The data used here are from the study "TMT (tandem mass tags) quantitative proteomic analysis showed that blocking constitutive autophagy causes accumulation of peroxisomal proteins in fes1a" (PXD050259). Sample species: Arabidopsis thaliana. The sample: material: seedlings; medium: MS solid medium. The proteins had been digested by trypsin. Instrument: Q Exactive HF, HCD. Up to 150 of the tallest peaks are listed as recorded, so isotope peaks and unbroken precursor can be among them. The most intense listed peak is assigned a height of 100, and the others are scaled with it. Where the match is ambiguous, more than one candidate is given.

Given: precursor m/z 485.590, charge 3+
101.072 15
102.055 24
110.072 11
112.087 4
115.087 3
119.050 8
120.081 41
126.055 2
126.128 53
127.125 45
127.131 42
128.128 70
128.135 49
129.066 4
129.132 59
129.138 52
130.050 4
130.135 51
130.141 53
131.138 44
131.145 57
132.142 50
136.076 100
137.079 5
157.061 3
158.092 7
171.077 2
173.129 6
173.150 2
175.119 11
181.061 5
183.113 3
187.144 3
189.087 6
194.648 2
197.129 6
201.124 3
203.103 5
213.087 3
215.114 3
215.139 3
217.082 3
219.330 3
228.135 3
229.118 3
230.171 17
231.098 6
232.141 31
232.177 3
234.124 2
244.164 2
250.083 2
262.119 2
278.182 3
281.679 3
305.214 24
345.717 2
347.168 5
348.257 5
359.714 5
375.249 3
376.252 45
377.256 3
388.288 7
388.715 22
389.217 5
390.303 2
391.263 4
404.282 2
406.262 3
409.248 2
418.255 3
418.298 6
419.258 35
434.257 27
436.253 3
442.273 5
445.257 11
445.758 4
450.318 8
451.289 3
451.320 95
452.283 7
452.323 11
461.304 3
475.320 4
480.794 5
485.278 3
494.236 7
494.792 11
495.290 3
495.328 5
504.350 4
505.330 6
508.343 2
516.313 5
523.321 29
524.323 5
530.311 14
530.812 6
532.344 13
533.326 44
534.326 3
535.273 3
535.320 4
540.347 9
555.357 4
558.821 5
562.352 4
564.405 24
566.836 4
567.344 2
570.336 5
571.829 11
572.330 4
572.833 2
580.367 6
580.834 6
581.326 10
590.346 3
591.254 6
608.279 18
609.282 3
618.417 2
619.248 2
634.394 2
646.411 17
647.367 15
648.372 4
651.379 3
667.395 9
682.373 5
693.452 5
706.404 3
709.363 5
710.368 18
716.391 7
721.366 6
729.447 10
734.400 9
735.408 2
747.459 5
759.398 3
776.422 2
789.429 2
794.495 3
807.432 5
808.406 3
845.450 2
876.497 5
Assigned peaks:
  175.12 y1
  232.14 y2
  347.17 y3
  494.24 y4
  608.28 y5
  721.37 y6
  419.26 b1
  532.34 b2
  647.37 b3
  734.40 b4
  158.09 y1-NH3
  215.11 y2-NH3
  591.25 y5-NH3
  716.39 b4-H2O
  391.26 a1
  504.35 a2
  706.40 a4
  112.09 R-NH3 immonium
  120.08 F immonium
  305.21 intact tag
  126.13 reporter
  127.13 reporter
  127.13 reporter
  128.13 reporter
  128.14 reporter
  129.13 reporter
  129.14 reporter
  130.14 reporter
  130.14 reporter
  131.14 reporter
  131.15 reporter
  132.14 reporter
  609.28 y5 isotope
  648.37 b3 isotope
  735.41 b4 isotope
Potential peptides:
- [+304.2071]-NLDSLNFDGR (99%)
Modifications: a TMTpro tag on the N-terminus; Formula: C56[13C]7H100N16[15N]2O21; Calculated mass: 1453.7486 Da; Intensity explained: 48%; Backbone bonds with an ion: 9 of 9; Neutral mass: 1453.748 Da; Residues the ladder does not order: none